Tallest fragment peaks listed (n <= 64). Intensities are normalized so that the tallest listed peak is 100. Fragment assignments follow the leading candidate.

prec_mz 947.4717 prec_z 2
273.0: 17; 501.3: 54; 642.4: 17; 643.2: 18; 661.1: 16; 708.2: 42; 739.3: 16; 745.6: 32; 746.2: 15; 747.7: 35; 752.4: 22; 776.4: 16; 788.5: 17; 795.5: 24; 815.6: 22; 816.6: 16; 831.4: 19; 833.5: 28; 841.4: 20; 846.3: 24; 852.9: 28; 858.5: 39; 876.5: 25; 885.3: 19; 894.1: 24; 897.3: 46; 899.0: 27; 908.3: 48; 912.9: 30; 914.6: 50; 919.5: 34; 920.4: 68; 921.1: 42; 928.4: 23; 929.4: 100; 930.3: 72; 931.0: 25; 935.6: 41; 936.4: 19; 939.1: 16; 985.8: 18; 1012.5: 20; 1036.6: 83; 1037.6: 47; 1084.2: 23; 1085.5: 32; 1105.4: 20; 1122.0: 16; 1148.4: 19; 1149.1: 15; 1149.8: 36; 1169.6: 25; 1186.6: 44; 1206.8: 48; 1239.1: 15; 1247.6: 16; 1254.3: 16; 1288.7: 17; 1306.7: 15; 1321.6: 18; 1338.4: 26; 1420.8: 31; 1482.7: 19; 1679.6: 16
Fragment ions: 708.2: y6 | 935.6: y8 +NI | 1036.6: y9 +T | 1149.8: y10 +L | 1206.8: y11 +G | 1420.8: y13 +LT | 745.6: b7 | 858.5: b8 +L | 1186.6: b11 +TNI | 841.4: b8-NH3 | 1169.6: b11-NH3 | 1037.6: y9 13C
Plausible peptides:
1. QTDELTGLTNIEVM[Oxidation]DAK	90%
PTMs: oxidation on M14; Mass error: +13.3 ppm; Share of listed intensity explained: 26%; Bonds covered: 6 of 16; Neutral mass: 1892.929 Da; Order not fixed by the main ion series: Q1-E4, L5-T6, N10-I11, E12-K17

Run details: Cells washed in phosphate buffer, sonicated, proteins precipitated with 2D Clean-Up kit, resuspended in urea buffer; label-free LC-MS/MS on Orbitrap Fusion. The sample: organism: Azotobacter chroococcum; strain: NCIMB 8003; material: cells. The proteins underwent trypsin digestion. Run on Orbitrap Fusion, fragmented with CID. Fragment m/z values are accurate only to about 0.5.